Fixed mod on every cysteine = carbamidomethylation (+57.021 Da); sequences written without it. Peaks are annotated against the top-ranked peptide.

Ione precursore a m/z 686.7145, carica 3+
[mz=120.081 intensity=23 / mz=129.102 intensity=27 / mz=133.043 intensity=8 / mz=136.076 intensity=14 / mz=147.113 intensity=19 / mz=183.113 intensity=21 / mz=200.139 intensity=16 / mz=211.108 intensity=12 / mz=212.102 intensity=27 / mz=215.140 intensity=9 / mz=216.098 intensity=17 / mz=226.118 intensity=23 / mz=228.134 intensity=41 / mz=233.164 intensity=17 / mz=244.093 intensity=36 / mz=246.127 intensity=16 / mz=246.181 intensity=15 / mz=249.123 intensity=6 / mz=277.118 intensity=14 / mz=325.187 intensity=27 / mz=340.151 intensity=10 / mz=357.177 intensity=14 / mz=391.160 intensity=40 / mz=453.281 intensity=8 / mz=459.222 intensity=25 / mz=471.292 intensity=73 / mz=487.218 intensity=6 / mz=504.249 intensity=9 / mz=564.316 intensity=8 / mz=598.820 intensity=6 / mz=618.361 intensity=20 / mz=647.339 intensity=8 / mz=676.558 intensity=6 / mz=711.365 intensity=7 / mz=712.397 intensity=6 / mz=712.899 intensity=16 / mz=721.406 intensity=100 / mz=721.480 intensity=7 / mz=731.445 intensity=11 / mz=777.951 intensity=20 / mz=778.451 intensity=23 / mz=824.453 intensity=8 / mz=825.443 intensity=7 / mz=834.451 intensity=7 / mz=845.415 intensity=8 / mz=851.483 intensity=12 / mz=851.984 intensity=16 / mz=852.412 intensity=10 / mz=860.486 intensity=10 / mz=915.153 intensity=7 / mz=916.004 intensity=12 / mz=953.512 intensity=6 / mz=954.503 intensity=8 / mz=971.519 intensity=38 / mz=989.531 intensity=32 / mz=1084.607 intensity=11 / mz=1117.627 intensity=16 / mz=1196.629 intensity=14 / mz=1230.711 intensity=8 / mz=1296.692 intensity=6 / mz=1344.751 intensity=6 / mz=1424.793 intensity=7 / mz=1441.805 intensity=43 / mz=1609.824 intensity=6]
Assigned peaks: 147.113 = y1+, 246.181 = y2+, 471.292 = y4+, 618.361 = y5+, 731.445 = y6+, 860.486 = y7+, 989.531 = y8+, 1117.627 = y9+, 1230.711 = y10+, 1344.751 = y11+, 1441.805 = y12+, 721.406 = y12++, 777.951 = y13++, 851.483 = y14++, 916.004 = y15++, 228.134 = b2+, 357.177 = b3+, 504.249 = b4+, 129.102 = y1-H2O+, 453.281 = y4-H2O+, 971.519 = y8-H2O+, 712.397 = y12-H2O++, 712.899 = y12-NH3++, 211.108 = b2-NH3+, 340.151 = b3-NH3+, 487.218 = b4-NH3+, 200.139 = a2+, 212.102 = int PN, 216.098 = int NE-CO, 226.118 = int PQ, 244.093 = int NE, 249.123 = int EF-CO, 277.118 = int EF, 325.187 = int LPN, 391.160 = int NEF, 711.365 = int PNLKEE, 120.081 = imm. F, 778.451 = y13++ isotope, 851.984 = y14++ isotope
Suggested sequence: INEFLPNLKEELFPQVK
Confidence: 99%
Mods: none; Elemental formula: C97H152N22O27; Precursor mass error: +0.9 ppm; Share of listed intensity explained: 78%; Cleavages seen: 14 of 16; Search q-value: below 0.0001; Precursor neutral mass: 2057.122 Da; Order taken from the database: I1-N2, P14-Q15

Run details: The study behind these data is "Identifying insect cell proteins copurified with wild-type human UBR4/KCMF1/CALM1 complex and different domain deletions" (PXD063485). The sample originates from Trichoplusia ni. Experimental condition: strain: High Five cells; material: purified recombinant human UBR4/KCMF1/CALM1 complex with copurified insect proteins; extract: HisTrap affinity and size-exclusion purification. The digestion used trypsin. Fragmentation by HCD; spectra measured on Orbitrap Exploris 480.